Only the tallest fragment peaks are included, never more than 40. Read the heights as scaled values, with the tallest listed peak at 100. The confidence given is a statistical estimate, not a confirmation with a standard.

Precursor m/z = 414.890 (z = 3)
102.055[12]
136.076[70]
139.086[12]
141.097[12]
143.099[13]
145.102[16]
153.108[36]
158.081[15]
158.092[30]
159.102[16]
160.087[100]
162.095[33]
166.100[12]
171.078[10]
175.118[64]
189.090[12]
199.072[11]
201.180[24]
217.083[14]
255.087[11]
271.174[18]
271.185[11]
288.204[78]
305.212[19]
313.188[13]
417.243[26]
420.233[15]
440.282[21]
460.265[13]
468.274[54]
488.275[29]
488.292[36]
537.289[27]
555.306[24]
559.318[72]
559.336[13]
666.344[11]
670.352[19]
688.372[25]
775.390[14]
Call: [iTRAQ8plex]-YSEAAELR
ID confidence: confident, 99%
Lower-ranked matches: nothing close
Mods: an iTRAQ 8-plex tag on the N-terminus | Elemental formula: C47[13C]7H87N14[15N]O18 | Monoisotopic mass: 1241.6559 Da | Backbone bonds with an ion: 6 of 7 | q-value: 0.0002 | Protein match: PALM2-AKAP2 fusion protein (Pakap, O54931) | Location: 900-907
Labelled peaks:
  175.118 y1
  288.204 y2
  417.243 y3
  559.318 y5
  775.390 y7
  468.274 b1
  555.306 b2
  158.092 y1-NH3
  271.174 y2-NH3
  670.352 y6-H2O
  537.289 b2-H2O
  666.344 b3-H2O
  440.282 a1
  102.055 immonium E
  136.076 immonium Y
  305.212 whole tag

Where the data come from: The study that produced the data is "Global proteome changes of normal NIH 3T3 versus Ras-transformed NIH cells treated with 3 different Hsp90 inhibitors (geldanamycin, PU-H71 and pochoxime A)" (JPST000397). organism=Mus musculus. Sample conditions: material: cultured fibroblast cells; time: 24 h treatment; medium: DMEM with 10% fetal bovine serum; mixed in run: normal NIH-3T3 and Ras-transformed NIH-3T3 cells treated with vehicle (DMSO), geldanamycin, PU-H71 or pochoxime A. enzyme=trypsin. Note that the instrument was TripleTOF 5600.